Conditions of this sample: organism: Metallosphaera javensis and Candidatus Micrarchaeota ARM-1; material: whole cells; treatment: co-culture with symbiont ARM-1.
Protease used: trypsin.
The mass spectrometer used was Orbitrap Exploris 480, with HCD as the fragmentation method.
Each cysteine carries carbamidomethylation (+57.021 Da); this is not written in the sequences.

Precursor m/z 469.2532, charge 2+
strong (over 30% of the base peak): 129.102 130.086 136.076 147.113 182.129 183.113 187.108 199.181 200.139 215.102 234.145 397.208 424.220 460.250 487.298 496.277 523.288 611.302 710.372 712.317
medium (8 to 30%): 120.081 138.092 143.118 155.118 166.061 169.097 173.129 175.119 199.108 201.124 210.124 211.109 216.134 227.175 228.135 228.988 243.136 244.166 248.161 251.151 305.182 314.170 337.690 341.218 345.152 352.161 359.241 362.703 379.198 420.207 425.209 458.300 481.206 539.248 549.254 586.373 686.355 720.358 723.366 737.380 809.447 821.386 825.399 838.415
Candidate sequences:
- QVVDVYSK - 99%
Mods: none
Monoisotopic mass: 936.4916 Da
Precursor error: +0.2 ppm
Share of listed intensity explained: 59%
Cleavages seen: 7 of 7
Order not fixed by the main ion series: none
Fragment ions:
m/z 147.113: y1
m/z 234.145: y2
m/z 397.208: y3
m/z 496.277: y4
m/z 611.302: y5
m/z 710.372: y6
m/z 809.447: y7
m/z 228.135: b2
m/z 129.102: y1-H2O
m/z 130.086: y1-NH3
m/z 216.134: y2-H2O
m/z 379.198: y3-H2O
m/z 210.124: b2-H2O
m/z 211.109: b2-NH3
m/z 424.220: b4-H2O
m/z 523.288: b5-H2O
m/z 686.355: b6-H2O
m/z 200.139: a2
m/z 460.250: parent-H2O++
m/z 187.108: internal VD-CO
m/z 215.102: internal VD
m/z 314.170: internal VVD
m/z 136.076: immonium Y